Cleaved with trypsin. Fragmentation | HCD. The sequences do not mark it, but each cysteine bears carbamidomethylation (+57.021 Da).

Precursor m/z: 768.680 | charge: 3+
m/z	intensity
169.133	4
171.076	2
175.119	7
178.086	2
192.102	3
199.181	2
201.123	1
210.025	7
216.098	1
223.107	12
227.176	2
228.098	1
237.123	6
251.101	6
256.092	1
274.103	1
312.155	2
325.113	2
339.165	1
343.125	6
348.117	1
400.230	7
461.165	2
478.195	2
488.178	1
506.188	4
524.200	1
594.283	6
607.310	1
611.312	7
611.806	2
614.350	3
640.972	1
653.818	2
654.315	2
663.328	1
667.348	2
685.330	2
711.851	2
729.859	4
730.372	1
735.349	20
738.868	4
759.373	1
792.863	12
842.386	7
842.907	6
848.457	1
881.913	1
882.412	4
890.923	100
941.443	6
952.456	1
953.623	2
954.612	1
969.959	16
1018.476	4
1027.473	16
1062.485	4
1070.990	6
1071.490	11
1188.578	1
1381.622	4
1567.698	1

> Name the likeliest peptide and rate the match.
YSDGTPVN[+0.9840]YTNWYRGEPAGR, secure

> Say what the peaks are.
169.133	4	?
171.076	2	?
175.119	7	y1
178.086	2	?
192.102	3	?
199.181	2	?
201.123	1	?
210.025	7	?
216.098	1	int. TN
223.107	12	a2
227.176	2	?
228.098	1	?
237.123	6	?
251.101	6	b2
256.092	1	int. DGT-H2O
274.103	1	int. DGT
312.155	2	int. PVN[+0.9840]
325.113	2	?
339.165	1	?
343.125	6	?
348.117	1	b3-H2O
400.230	7	y4
461.165	2	?
478.195	2	?
488.178	1	?
506.188	4	b5-H2O
524.200	1	b5
594.283	6	y10-H2O 2+
607.310	1	?
611.312	7	?
611.806	2	?
614.350	3	?
640.972	1	?
653.818	2	y11 2+
654.315	2	y11 2+ iso1
663.328	1	?
667.348	2	?
685.330	2	?
711.851	2	?
729.859	4	?
730.372	1	?
735.349	20	y12 2+
738.868	4	?
759.373	1	?
792.863	12	y13 2+
842.386	7	?
842.907	6	?
848.457	1	?
881.913	1	y15-H2O 2+
882.412	4	y15-NH3 2+
890.923	100	y15 2+
941.443	6	y16 2+
952.456	1	?
953.623	2	?
954.612	1	?
969.959	16	y17 2+
1018.476	4	?
1027.473	16	y18 2+
1062.485	4	?
1070.990	6	y19 2+
1071.490	11	y19 2+ iso1
1188.578	1	?
1381.622	4	?
1567.698	1	y13-NH3

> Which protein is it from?
Pulmonary surfactant-associated protein A1 (SFTPA1, Q8IWL2), residues 200 to 219 (shared; other genes: 1).